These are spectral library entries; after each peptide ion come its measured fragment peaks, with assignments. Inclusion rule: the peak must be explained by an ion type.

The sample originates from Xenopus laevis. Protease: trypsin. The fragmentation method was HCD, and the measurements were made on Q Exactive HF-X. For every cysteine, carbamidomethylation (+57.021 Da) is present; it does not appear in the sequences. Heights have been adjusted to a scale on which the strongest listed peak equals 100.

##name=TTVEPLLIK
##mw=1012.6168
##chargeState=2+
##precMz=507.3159
        mass    Intensity        label
======================================
    102.0552        17.11        Imm-E
    129.1021        65.62       y1-H2O
    130.0862        97.56       y1-NH3
    147.1125        32.30           y1
    175.1076        84.52           a2
    185.0918        44.48       b2-H2O
    203.1024        64.21           b2
    260.1964        22.50           y2
    284.1602        24.72       b3-H2O
    324.2274        36.16 PLL internal
    373.2806        17.76           y3
    437.3102        14.44 PLLI internal
    453.2716        16.31 EPLL internal
    583.4171       100.00           y5
    694.4484        25.02       y6-H2O
    712.4592        39.21           y6
    811.5267        57.23           y7
$$$$
Confidence: firm, 99%

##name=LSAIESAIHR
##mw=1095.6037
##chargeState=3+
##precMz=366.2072
        mass    Intensity        label
======================================
    102.0551         9.57        Imm-E
    110.0712        10.45        Imm-H
    173.1286        22.55           a2
    175.1190        44.17           y1
    183.1125        13.25       b2-H2O
    201.1237        17.82           b2
    254.1496        10.57       b3-H2O
    272.1605         9.67           b3
    312.1774        20.82           y2
    347.6866        10.19     y6-H2O^2
    413.2313         8.23         y7^2
    425.2613        13.91           y3
    496.2995        17.15           y4
    583.3313        78.01           y5
    712.3729       100.00           y6
    825.4580        25.98           y7
$$$$
Confidence: firm, 99%

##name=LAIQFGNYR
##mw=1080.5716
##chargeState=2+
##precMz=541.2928
        mass    Intensity        label
======================================
    101.0714        11.58        Imm-Q
    120.0808        26.68        Imm-F
    136.0756        17.74        Imm-Y
    157.1335        49.05           a2
    158.0919         4.04       y1-NH3
    175.1187        18.21           y1
    185.1285        55.81           b2
    242.1496        22.67  IQ internal
    298.2122         5.08           b3
    313.1869         6.76 AIQ internal
    321.1547         4.28       y2-NH3
    338.1818         6.52           y2
    389.2166         3.65 IQF internal
    452.2244         4.68           y3
    492.2188         6.05       y4-NH3
    509.2463        47.68           y4
    639.2880         8.62       y5-NH3
    656.3141       100.00           y5
    767.3465        30.81       y6-NH3
    784.3724        96.48           y6
    897.4580        37.23           y7
    968.4944        18.97           y8
$$$$
Confidence: firm, 99%

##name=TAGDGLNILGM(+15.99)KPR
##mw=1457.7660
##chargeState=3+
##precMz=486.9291
        mass    Intensity        label
======================================
    145.0971       100.00           a2
    173.0921        34.23           b2
    175.1189        14.87           y1
    230.0771        11.05 GDG internal
    272.1716        16.50           y2
    285.1567         6.35 GLN internal
    286.1403         6.07 DGL internal
    472.7712         6.49         y8^2
    540.3246        24.29     y5-CH4SO
    557.8237         6.87        y10^2
    604.3235        38.60           y5
    611.8478         4.54  y12-CH4SO^2
    643.8463        12.48        y12^2
    653.4091        29.32     y6-CH4SO
    717.4076        36.89           y6
    766.4931         7.42     y7-CH4SO
    830.4907        10.91           y7
    880.5359        14.25     y8-CH4SO
    944.5331        11.87           y8
$$$$
Confidence: firm, 99%